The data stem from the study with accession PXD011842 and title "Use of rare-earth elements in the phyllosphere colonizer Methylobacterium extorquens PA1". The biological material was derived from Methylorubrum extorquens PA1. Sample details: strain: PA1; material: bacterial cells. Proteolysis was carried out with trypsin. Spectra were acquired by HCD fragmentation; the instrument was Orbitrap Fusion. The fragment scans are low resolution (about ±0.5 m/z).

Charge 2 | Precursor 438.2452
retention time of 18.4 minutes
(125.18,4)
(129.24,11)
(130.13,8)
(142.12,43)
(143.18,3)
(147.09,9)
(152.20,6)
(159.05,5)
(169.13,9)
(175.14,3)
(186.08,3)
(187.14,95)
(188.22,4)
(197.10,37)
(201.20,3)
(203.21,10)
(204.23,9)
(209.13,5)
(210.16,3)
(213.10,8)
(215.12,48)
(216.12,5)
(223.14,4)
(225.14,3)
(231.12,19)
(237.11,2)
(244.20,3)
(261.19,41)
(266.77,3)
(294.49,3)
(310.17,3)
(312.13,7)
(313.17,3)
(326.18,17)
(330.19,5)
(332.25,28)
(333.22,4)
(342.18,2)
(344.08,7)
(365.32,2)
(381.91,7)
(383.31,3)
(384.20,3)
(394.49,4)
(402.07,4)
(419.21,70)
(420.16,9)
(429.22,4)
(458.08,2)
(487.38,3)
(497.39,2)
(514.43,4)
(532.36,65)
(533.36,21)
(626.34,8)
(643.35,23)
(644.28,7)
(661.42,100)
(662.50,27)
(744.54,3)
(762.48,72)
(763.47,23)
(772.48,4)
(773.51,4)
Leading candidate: ITEISAGGK
Confidence: high
Not ruled out: none
PTMs: none
Molecular formula: C37H66N10O14
Calculated monoisotopic mass: 874.4760 Da
Explained intensity: 74%
Protein's organism: Methylorubrum extorquens
Order taken from the database: none
Peaks accounted for: 129.24 is y1-H2O, 147.09 is y1, 187.14 is a2, 197.10 is b2-H2O, 204.23 is y2, 215.12 is b2, 244.20 is y3-NH3, 261.19 is y3, 326.18 is b3-H2O, 332.25 is y4, 419.21 is y5, 420.16 is y5 isotope, 514.43 is y6-H2O, 532.36 is y6, 533.36 is y6 isotope, 643.35 is y7-H2O, 661.42 is y7, 662.50 is y7 isotope, 762.48 is y8, 763.47 is y8 isotope